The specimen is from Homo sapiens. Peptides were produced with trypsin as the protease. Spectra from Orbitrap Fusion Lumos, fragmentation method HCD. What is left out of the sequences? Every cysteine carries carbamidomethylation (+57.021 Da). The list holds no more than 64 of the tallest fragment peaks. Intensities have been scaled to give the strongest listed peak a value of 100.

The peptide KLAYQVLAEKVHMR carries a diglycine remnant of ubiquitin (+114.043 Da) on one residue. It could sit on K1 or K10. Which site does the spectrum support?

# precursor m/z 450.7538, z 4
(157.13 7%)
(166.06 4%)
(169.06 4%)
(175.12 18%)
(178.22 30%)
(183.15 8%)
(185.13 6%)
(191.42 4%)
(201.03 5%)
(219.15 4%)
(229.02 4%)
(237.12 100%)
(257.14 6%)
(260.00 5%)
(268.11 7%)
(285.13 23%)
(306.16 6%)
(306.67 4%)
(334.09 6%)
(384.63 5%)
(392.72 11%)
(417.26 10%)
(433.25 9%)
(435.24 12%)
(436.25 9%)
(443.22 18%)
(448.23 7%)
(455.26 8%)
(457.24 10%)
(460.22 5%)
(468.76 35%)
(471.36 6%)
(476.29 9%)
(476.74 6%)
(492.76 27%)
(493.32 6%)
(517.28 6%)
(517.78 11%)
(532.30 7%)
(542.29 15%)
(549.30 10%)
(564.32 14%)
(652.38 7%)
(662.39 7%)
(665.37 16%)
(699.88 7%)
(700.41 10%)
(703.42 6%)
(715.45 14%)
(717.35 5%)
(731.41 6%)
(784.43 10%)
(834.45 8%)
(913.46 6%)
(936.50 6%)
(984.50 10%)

Supporting ion data: y5++ at 392.72, y7++ at 492.76 and y5 at 784.43. Fit: K10, not K1. The peptide is KLAYQVLAEK(gg)VHMR; the site is K10.

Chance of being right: 99%
Labelled peaks: 175.12 -> y1 | 306.16 -> y2 | 392.72 -> y5++ | 443.22 -> y3 | 448.23 -> y6-H2O++ | 457.24 -> y6++ | 476.29 -> b4 | 492.76 -> y7++ | 542.29 -> y4 | 549.30 -> y8++ | 703.42 -> b6 | 784.43 -> y5 | 913.46 -> y6 | 984.50 -> y7